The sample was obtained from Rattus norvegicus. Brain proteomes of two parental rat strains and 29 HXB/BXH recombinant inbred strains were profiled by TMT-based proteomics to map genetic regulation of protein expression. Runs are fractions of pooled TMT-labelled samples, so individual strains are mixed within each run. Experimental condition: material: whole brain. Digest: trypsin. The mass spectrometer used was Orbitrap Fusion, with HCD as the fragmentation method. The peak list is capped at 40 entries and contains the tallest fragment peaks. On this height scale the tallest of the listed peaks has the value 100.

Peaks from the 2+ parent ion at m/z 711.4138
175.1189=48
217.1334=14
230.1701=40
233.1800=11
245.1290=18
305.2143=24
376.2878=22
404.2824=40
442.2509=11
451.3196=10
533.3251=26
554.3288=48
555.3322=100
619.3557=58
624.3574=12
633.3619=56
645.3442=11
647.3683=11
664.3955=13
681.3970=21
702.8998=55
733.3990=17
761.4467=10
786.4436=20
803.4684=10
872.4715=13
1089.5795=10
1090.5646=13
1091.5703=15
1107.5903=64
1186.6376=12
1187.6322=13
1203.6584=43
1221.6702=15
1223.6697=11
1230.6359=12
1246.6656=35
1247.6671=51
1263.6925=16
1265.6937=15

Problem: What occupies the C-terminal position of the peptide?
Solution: Arginine, R.

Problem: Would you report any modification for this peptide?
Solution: Yes, it has a TMTpro tag on the N-terminus.

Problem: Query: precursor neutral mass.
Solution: 1420.813 Da, from (m/z − 1.00728) × 2.

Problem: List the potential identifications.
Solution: [TMTpro]-VENRPFLSR (confidence 99%)

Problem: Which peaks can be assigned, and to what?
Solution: y1 175.1189 | whole tag 305.2143 | a1 376.2878 | b1 404.2824 | b5-17(2+) 442.2509 | b2 533.3251 | y5 619.3557 | b8(2+) 624.3574 | b3 647.3683 | parent-17(2+) 702.8998 | b4-17 786.4436 | b4 803.4684 | y7-17 872.4715